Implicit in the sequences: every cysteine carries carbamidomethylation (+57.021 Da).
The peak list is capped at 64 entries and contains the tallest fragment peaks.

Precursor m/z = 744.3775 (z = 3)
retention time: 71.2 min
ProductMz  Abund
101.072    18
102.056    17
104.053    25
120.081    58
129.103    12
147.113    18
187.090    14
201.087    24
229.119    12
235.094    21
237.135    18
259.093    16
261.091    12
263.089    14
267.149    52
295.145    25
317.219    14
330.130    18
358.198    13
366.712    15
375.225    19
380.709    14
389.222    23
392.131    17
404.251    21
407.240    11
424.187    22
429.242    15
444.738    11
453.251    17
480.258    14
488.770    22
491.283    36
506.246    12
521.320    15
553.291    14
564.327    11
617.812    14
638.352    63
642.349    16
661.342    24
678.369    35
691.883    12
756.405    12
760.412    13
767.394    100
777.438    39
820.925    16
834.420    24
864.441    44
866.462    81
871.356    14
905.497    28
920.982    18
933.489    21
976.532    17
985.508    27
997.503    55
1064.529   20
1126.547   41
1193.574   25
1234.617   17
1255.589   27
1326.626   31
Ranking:
- VHGLR(cit)NVQAEEMVEFSSGLK (confidence 60%)
- VHGLRN(deam)VQAEEMVEFSSGLK (confidence 40%)
Protein: ATP synthase F(1) complex subunit alpha, mitochondrial (ATP5F1A, P25705)
Organism: Homo sapiens
Observed mass: 2230.111 Da
Peak identities, taking the likeliest candidate: imm Q = 101.07, imm E = 102.06, imm M = 104.05, imm F = 120.08, y1-H2O = 129.10, y1 = 147.11, int AE = 201.09, int VE = 229.12, b2 = 237.14, int EE = 259.09, int EM = 261.09, y3 = 317.22, int AEE = 330.13, b7-NH3++ = 380.71, b7++ = 389.22, y4 = 404.25, b4 = 407.24, b8-NH3++ = 444.74, b8++ = 453.25, b9-NH3++ = 480.26, b9++ = 488.77, y5 = 491.28, b10++ = 553.29, b5 = 564.33, b11++ = 617.81, y6 = 638.35, b6-NH3 = 661.34, b6 = 678.37, b7-NH3 = 760.41, y7 = 767.39, b7 = 777.44, y8 = 866.46, b8 = 905.50, b9 = 976.53, y9 = 997.50, y10 = 1126.55, b11 = 1234.62, y11 = 1255.59, y12 = 1326.63

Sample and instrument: Source species: Homo sapiens. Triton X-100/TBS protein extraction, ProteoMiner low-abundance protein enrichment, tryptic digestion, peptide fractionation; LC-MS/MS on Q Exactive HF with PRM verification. Sample conditions: material: kidney tissue; method: LC-MS/MS, Q Exactive HF. Cleavage enzyme: trypsin. Ion dissociation was performed by HCD.